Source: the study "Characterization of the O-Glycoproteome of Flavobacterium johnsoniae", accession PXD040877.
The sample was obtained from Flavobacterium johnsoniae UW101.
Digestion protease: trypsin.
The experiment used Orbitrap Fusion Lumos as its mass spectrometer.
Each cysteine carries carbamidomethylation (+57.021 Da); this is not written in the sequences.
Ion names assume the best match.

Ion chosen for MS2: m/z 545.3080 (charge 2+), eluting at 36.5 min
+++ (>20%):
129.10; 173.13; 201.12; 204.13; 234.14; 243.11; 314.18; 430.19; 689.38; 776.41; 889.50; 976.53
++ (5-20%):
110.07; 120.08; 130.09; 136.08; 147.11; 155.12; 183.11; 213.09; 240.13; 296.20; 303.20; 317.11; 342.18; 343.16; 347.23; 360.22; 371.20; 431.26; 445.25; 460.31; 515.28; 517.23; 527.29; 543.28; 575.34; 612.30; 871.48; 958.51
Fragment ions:
129.10 y1-H2O
130.09 y1-NH3
147.11 y1
173.13 a2
183.11 b2-H2O
201.12 b2
234.14 y2
296.20 b3-H2O
317.11 internal SND
343.16 internal NDL
347.23 y3
430.19 internal LSND
445.25 y8++
460.31 y4
515.28 b5
575.34 y5
612.30 b6-H2O
689.38 y6
776.41 y7
871.48 y8-H2O
889.50 y8
958.51 y9-H2O
976.53 y9
Potential peptides: {"LSLSNDLISK": 0.99}
Precursor error: -5.8 ppm
Explained intensity: 71%
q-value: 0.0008
Taxon: Flavobacterium johnsoniae